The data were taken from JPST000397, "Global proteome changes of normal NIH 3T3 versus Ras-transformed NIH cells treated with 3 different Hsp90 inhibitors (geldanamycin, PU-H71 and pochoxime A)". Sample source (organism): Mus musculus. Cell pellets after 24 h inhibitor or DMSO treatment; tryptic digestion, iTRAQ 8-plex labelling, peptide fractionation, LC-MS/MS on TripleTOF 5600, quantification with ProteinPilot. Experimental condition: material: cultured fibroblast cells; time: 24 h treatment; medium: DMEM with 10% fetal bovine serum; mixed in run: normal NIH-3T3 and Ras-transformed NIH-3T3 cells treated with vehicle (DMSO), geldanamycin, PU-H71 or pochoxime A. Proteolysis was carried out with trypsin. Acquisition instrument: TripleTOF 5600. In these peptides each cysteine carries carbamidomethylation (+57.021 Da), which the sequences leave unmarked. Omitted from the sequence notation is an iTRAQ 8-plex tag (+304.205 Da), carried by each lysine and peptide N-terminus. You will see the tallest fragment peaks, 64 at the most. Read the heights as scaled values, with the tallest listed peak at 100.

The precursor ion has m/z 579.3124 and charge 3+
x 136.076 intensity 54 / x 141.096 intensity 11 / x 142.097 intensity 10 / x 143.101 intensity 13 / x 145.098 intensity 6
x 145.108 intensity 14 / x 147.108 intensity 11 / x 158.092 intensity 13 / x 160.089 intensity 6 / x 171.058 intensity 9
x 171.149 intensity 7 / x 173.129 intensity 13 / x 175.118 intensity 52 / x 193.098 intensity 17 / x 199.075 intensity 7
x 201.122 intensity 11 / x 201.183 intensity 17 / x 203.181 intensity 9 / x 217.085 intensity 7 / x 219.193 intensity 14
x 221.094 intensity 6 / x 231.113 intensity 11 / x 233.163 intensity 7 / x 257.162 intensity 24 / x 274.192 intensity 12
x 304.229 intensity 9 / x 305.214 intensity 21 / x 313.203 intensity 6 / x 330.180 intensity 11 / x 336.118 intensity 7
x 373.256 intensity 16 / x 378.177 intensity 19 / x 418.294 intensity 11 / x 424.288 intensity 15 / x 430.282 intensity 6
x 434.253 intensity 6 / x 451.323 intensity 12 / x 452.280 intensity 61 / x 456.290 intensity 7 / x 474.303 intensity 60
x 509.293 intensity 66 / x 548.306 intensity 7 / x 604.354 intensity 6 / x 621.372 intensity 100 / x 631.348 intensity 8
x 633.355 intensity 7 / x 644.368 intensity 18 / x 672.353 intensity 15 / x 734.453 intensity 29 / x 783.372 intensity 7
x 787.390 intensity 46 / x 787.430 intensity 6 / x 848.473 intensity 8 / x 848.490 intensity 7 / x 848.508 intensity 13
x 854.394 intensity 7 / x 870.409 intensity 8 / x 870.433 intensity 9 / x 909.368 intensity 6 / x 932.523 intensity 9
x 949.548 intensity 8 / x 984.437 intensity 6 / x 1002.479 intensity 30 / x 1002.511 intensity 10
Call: FGYDTNLFTVVR
Match probability: 0.99
Modifications: only the fixed ones
Theoretical neutral mass: 1734.9248 Da
Precursor mass error: -5.4 ppm
Intensity explained: 69%
Bonds covered: 11 of 11
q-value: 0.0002
Protein's organism: Mus musculus
Neutral mass: 1734.915 Da
Residues whose order the peaks leave open: none
Matched peaks:
y1	175.118
y2	274.192
y3	373.256
y4	474.303
y5	621.372
y6	734.453
y7	848.508
y8	949.548
b1	452.280
b2	509.293
b3	672.353
b4	787.390
b6	1002.479
y1-NH3	158.092
y2-NH3	257.162
y4-H2O	456.290
y5-NH3	604.354
y8-NH3	932.523
b5-H2O	870.433
a1	424.288
a3	644.368
TV-CO internal	173.129
GY-CO internal	193.098
TV internal	201.122
GY internal	221.094
GYD internal	336.118
Y immonium	136.076
tag ion	305.214